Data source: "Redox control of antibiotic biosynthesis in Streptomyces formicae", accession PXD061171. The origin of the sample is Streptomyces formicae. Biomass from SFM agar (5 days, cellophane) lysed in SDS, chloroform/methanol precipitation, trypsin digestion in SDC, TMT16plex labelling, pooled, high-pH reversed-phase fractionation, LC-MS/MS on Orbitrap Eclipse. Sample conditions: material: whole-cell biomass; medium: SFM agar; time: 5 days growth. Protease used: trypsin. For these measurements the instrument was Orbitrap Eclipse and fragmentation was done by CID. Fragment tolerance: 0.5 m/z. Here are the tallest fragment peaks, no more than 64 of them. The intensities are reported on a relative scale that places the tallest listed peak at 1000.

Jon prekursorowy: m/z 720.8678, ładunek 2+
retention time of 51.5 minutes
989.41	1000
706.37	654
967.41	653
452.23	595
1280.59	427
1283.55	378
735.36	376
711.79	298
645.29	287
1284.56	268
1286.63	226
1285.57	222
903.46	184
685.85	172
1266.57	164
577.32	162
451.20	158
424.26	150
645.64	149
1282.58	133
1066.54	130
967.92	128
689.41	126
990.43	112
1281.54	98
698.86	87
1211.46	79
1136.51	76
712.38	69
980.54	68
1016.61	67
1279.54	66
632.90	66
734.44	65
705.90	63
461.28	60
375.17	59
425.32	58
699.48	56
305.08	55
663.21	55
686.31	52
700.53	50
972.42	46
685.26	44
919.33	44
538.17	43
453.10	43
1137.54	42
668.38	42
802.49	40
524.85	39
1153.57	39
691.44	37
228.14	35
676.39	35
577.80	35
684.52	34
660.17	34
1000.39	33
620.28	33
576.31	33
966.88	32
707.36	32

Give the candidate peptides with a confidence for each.
[TMTpro]-FPADTTEAER
Match confidence: near certain

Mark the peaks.
mz,ion
989.41,y9
706.37,y6
452.23,b1
735.36,b4
711.79,precursor-H2O²⁺
1266.57,b9
424.26,a1
1066.54,b7
990.43,y9 M+1
375.17,y3
972.42,y9-NH3
453.10,b1 M+1
1137.54,b8
620.28,b3

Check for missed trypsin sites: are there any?
No missed sites.

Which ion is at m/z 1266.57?
Ion: b9. m/z: 1266.57. Corresponds to the first 9 residues (FPADTTEAE), charge 1+.